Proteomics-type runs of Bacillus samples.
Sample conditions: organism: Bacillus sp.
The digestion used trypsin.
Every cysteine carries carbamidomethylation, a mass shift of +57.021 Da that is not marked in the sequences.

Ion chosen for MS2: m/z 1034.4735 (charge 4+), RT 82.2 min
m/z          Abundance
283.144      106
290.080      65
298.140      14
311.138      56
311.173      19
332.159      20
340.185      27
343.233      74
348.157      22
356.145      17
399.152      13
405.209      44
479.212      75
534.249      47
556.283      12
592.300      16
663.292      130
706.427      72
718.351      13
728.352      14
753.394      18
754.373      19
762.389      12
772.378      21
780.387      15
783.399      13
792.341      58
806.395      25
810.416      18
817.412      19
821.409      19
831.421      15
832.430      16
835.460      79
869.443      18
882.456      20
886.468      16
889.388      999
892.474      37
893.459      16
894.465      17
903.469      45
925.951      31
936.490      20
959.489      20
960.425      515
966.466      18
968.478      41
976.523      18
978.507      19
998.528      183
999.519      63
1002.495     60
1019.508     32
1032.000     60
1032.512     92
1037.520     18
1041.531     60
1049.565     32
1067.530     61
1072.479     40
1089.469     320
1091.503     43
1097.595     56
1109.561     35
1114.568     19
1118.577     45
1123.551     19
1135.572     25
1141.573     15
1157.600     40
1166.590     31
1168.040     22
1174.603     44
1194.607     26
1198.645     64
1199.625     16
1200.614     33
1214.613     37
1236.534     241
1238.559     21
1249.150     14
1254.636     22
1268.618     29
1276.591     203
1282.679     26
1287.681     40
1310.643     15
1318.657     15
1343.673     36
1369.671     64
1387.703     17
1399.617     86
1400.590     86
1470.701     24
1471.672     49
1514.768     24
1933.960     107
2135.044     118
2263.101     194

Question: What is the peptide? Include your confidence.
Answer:
#1 TTFEIKDGETVQRIWEEAECEIAYFEAPEEETER (99%)

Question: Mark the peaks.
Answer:
| m/z | ion |
|---|---|
| 889.388 | y7 |
| 960.425 | y8 |
| 1089.469 | y9 |
| 1236.534 | y10 |
| 1276.591 | b21^2 |
| 2263.101 | b19 |
| 663.292 | y5 |
| 1933.960 | b16 |
| 283.144 | internal-YF-28 |
| 1399.617 | y11 |
| 479.212 | b4 |
| 290.080 | internal-EC |
| 1067.530 | b18^2 |
| 1032.000 | b17^2 |
| 792.341 | y6 |
| 311.138 | internal-YF |
| 534.249 | y4 |
| 405.209 | y3 |
| 348.157 | internal-FEA |
| 332.159 | b3-18 |
| 817.412 | b7-18 |
| 1123.551 | b19-17^2 |
| 753.394 | b13^2 |
| 356.145 | internal-PEE |
| 894.465 | b15-17^2 |
| 592.300 | b5 |
| 298.140 | internal-EAP |

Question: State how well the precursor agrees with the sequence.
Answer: Error -0.9 ppm vs. calculated m/z 1034.4745.